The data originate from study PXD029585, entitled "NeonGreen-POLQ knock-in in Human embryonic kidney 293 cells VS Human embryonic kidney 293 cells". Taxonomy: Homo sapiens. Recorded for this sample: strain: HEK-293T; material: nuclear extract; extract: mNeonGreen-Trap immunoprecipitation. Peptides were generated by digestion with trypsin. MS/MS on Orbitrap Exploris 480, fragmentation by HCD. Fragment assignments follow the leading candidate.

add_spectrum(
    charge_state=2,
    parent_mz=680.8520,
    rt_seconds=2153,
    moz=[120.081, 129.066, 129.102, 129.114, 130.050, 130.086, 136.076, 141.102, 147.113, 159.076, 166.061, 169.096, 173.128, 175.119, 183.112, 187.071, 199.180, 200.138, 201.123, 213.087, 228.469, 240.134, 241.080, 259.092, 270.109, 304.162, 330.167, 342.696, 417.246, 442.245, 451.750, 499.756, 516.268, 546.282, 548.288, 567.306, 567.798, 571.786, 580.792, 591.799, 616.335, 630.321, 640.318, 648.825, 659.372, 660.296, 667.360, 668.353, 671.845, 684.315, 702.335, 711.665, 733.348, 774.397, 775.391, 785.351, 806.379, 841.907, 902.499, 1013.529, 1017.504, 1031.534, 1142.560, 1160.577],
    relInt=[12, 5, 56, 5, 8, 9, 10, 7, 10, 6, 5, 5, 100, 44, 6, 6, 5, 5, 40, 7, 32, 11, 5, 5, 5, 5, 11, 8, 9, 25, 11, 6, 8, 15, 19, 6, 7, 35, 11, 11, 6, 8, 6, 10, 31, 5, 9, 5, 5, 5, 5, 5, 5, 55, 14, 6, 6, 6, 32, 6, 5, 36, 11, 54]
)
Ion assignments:
129.114	imm. R
173.128	a_2
175.119	y_1
183.112	b_2-H2O
201.123	b_2
241.080	internal EE-H2O
259.092	internal EE
304.162	y_2
330.167	b_3
417.246	y_3
451.750	y_7²⁺
516.268	y_8²⁺
546.282	y_4
571.786	y_9-H2O²⁺
580.792	y_9²⁺
630.321	y_10²⁺
659.372	y_5
671.845	precursor-H2O²⁺
684.315	b_6-H2O
702.335	b_6
774.397	y_6
902.499	y_7
1013.529	y_8-H2O
1031.534	y_8
1142.560	y_9-H2O
1160.577	y_9
Top hit: TVEEKDLEIER [99%]
PTMs: none | Calculated monoisotopic mass: 1359.6882 Da | Mass error: +0.9 ppm | Explained intensity: 60% | Bond coverage: 10 of 10 | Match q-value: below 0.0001 | Protein: Kinesin-like protein KIF22 (KIF22, Q14807) | Position in protein: 474-484